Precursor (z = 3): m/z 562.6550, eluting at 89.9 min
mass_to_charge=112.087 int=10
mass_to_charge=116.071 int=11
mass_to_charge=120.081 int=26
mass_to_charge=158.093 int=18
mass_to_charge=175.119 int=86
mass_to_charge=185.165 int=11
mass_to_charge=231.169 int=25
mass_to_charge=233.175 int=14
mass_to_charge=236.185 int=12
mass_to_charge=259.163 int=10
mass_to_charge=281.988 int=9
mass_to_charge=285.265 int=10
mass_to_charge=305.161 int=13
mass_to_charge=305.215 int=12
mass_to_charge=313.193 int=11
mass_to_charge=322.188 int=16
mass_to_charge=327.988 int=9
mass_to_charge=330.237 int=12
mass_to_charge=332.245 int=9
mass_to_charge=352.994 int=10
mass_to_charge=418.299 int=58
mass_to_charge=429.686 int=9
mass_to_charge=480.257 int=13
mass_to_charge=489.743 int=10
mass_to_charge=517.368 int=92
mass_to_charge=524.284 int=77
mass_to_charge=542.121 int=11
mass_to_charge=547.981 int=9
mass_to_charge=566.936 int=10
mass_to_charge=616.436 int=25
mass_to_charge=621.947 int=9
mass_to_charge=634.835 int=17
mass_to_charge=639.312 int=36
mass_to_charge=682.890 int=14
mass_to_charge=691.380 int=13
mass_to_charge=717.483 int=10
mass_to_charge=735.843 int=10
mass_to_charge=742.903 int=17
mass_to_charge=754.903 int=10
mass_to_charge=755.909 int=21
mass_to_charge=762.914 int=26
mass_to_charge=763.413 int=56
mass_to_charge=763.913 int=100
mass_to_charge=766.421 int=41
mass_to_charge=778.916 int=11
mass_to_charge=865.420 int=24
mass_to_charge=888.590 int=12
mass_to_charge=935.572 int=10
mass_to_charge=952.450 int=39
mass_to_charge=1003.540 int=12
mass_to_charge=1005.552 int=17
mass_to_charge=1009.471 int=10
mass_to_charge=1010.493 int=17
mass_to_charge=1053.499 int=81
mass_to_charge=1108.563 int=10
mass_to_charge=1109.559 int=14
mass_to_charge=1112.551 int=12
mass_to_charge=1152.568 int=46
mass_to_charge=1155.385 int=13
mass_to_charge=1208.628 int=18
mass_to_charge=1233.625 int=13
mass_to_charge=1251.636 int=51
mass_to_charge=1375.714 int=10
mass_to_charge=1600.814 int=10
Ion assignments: y1 = 175.119; y2 = 322.188; y4 = 524.284; y5 = 639.312; y11²⁺ = 634.835; b1 = 418.299; b2 = 517.368; b3 = 616.436; b4 = 717.483; b10²⁺ = 682.890; y1-NH3 = 158.093; y2-NH3 = 305.161; y7-NH3 = 865.420; y8-NH3 = 952.450; y9-NH3 = 1053.499; y10-NH3 = 1152.568; y11-NH3 = 1251.636; immonium R-NH3 = 112.087; immonium F = 120.081; intact tag = 305.215
Proposed sequence: (tmtpro)-LVVTSSRDTTFR
Match probability: 0.99
Other contenders: n/a
PTMs: a TMTpro tag on the N-terminus
Elemental formula: C67[13C]7H125N19[15N]2O23
Mass error: -0.1 ppm
Bonds covered: 8 of 11
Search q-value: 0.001
Species: Mus musculus
Observed mass: 1684.943 Da

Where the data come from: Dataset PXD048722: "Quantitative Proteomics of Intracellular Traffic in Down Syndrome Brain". Sample source (organism): Mus musculus. Sample details: strain: Ts65Dn x B6C3F1 offspring; material: cerebral cortex synaptic fraction; extract: Triton-insoluble synaptic fraction. Digestion enzyme: trypsin. For these measurements the instrument was Orbitrap Fusion.